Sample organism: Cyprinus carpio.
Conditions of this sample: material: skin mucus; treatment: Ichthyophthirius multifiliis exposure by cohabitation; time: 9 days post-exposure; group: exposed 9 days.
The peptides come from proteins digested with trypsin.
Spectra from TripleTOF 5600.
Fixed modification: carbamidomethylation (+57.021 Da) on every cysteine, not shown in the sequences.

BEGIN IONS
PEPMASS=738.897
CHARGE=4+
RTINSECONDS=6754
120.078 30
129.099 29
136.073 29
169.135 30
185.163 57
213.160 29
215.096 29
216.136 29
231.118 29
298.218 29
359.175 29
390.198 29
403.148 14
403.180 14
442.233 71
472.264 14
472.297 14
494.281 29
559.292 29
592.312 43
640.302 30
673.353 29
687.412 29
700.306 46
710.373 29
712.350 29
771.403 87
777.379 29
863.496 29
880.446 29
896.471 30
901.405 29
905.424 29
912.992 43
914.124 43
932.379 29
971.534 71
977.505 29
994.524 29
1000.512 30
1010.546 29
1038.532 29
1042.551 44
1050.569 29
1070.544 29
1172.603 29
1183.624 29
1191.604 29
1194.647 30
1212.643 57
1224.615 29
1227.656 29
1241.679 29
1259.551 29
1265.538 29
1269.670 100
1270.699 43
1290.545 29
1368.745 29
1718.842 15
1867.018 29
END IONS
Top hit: VIMGAVGDAVSKIDDLVGGLASLSELHASK (fairly confident)
Chemical formula: C128H218N34O43S
Calculated monoisotopic mass: 2951.5638 Da
Bond coverage: 12 of 29
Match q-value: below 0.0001
Observed mass: 2951.559 Da
Order not shown by the fragments: V1-I2, M3-A5, V6-S11, D14-L16, G19-L20, S22-L23, S24-L26, H27-K30
Explained peaks: 1269.67 [y13+] | 771.40 [y7+] | 442.23 [y4+] | 971.53 [y9+] | 185.16 [a2+] | 1212.64 [y12+] | 1042.55 [y10+] | 912.99 [y18++] | 1000.51 [b11+] | 1194.65 [y12-H2O+] | 213.16 [b2+] | 216.14 [y2-H2O+] | 359.18 [internal MGAV] | 1241.68 [b13+] | 1368.75 [y14+] | 472.26 [b5+]